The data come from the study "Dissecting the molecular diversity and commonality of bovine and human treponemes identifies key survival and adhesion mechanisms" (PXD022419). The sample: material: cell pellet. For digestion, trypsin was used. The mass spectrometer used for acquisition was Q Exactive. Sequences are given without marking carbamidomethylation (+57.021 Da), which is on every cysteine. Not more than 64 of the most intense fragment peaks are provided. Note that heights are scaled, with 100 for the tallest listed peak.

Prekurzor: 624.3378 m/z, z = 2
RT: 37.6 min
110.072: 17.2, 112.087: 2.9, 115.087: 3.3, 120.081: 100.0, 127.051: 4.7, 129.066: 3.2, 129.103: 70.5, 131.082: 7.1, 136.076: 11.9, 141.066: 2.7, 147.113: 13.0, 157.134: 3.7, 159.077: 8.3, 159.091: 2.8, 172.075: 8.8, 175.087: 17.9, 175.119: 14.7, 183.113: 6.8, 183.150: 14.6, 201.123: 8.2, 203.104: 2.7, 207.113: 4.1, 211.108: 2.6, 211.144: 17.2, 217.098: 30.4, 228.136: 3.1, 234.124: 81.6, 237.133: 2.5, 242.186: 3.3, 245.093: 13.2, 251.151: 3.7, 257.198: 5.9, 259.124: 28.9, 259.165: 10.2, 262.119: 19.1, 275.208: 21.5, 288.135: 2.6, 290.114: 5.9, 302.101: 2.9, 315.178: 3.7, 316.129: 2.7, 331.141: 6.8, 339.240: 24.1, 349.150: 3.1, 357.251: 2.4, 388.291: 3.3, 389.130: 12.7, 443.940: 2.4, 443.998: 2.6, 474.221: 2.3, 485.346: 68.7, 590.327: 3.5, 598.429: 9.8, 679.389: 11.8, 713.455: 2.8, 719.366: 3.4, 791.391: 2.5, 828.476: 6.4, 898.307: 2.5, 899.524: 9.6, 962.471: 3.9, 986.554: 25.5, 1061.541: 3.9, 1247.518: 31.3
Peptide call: NFSADDIPLKK
Probability: 0.99
Not ruled out: none
Molecular formula: C56H90N14O18 | Theoretical neutral mass: 1246.6558 Da | Mass error: +4.2 ppm | Intensity explained: 66% | Bonds covered: 9 of 10 | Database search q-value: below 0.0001 | Measured neutral mass: 1246.661 Da
Peak annotations:
mz,ion
120.081,imm F
129.103,y1-H2O
131.082,internal SA-CO
141.066,internal SA-H2O
147.113,y1
159.077,internal SA
183.150,internal IP-CO
211.144,internal IP
234.124,a2
242.186,internal LK
245.093,b2-NH3
257.198,y2-H2O
262.119,b2
275.208,y2
302.101,internal ADD
331.141,b3-H2O
339.240,internal PLK
349.150,b3
388.291,y3
389.130,internal SADD
485.346,y4
598.429,y5
713.455,y6
828.476,y7
899.524,y8
986.554,y9